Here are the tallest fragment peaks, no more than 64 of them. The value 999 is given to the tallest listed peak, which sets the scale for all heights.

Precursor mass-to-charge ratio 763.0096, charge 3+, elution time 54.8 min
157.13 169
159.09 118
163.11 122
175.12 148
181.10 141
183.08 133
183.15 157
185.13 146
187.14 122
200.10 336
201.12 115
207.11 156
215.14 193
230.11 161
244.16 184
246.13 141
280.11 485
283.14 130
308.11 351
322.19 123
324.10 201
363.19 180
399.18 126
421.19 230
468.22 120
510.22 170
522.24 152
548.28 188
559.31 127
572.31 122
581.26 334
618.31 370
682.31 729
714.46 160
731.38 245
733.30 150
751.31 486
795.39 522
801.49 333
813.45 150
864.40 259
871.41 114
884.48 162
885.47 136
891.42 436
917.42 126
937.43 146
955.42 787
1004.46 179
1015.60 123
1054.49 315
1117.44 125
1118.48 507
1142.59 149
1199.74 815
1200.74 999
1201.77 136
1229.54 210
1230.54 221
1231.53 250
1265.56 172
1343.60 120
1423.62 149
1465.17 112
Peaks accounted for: y3 (363.19) | y4 (510.22) | y5 (581.26) | y6 (682.31) | y7 (795.39) | y8 (955.42) | y9 (1118.48) | y10 (1265.56) | y12 (1423.62) | b2 (308.11) | b3 (421.19) | b4 (522.24) | b7 (751.31) | b8 (864.40) | y6-CH4SO (618.31) | y8-CH4SO (891.42) | y8-H2O (937.43) | y9-CH4SO (1054.49) | b7-H2O (733.30) | b9-H2O (917.42) | b10-H2O (1004.46) | a2 (280.11)
Peptide call: C[Carbamidomethyl]FITN[Deamidated]GGIASFYC[Carbamidomethyl]ITAM[Oxidation]TDK (95%)
Modified residues: carbamidomethylation on C1, deamidation on N5, carbamidomethylation on C13 and oxidation on M17 | Theoretical neutral mass: 2286.0007 Da | Error: +2.7 ppm | Share of listed intensity explained: 47% | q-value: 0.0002

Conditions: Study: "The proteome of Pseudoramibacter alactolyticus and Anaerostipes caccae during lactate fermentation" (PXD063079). Species in the dataset: Anaerostipes caccae and Pseudoramibacter alactolyticus. The enzyme used for digestion was trypsin. Fragmentation by HCD; spectra measured on Q Exactive.